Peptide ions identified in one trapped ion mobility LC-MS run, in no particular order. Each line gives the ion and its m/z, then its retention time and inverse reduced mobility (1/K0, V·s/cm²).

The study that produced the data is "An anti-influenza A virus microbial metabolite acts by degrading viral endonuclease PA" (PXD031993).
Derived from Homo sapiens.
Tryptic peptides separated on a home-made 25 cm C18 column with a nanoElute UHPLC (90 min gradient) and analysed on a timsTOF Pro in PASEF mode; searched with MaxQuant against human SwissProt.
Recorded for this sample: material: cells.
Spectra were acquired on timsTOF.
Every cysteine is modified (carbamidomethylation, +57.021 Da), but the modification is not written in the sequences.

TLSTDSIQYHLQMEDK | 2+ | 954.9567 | 42.0 min | 1.174
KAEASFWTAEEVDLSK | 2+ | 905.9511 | 50.5 min | 1.128
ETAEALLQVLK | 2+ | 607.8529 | 66.8 min | 0.929
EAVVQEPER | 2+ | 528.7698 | 11.8 min | 0.869
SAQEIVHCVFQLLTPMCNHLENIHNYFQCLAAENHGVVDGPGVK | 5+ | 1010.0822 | 88.7 min | 1.127
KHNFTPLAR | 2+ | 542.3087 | 10.0 min | 0.883
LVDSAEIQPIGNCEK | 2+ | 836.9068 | 35.2 min | 1.052
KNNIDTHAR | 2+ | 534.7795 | 4.4 min | 0.845
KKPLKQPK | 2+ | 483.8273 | 0.2 min | 0.816
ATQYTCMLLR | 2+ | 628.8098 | 43.8 min | 0.937
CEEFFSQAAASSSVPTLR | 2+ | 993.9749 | 56.9 min | 1.166
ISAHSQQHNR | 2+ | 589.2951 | 0.4 min | 0.901
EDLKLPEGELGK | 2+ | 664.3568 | 35.8 min | 0.972
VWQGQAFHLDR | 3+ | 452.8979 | 35.8 min | 0.778
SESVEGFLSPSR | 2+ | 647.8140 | 43.6 min | 0.942
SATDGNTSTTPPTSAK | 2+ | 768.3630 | 8.0 min | 0.998
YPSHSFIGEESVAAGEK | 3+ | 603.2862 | 30.4 min | 0.842
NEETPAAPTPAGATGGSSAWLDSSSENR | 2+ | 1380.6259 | 43.9 min | 1.324
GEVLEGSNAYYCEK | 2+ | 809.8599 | 27.9 min | 1.054
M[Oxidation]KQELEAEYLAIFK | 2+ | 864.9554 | 63.2 min | 1.162
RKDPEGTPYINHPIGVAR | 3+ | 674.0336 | 20.9 min | 0.905
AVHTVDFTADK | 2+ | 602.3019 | 18.6 min | 0.905
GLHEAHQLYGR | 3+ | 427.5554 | 9.3 min | 0.800